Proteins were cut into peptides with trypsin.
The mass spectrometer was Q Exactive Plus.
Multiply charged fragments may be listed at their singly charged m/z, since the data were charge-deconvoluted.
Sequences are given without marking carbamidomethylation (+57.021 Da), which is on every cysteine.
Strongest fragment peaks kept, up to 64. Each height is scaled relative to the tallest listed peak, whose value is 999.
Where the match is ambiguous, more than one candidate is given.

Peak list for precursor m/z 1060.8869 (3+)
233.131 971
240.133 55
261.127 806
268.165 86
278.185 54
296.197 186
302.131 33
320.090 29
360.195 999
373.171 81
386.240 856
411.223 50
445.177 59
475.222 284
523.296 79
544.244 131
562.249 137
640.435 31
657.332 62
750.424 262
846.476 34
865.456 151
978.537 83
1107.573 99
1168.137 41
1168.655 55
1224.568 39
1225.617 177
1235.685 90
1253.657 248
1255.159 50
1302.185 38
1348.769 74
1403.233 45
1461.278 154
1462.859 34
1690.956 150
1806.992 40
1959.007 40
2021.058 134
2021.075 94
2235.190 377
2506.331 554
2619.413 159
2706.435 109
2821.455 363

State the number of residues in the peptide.
Residues: 30.

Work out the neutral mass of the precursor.
Taking the proton mass 1.00728 off the m/z and then multiplying by 3 gives 3179.639 Da.

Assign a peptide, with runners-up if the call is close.
M(ox)LVDSLGDVTITNDGATILKEIDVQHPAAK
Estimated probability: 99%

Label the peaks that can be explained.
233.13: a_2, 240.13: internal PAA, 261.13: b_2, 296.20: b_3-CH4SO, 360.20: b_3, 373.17: internal DSLG, 386.24: y_4, 411.22: b_4-CH4SO, 475.22: b_4, 523.30: y_5, 544.24: b_5-H2O, 562.25: b_5, 657.33: b_6-H2O, 750.42: y_7, 865.46: y_8, 978.54: y_9, 1107.57: y_10, 1235.69: y_11, 1253.66: y_24(2+), 1348.77: y_12, 1690.96: y_16, 2021.06: y_19, 2235.19: y_21, 2506.33: y_24, 2619.41: y_25, 2706.44: y_26, 2821.46: y_27

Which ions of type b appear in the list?
b2, b3, b4 and b5.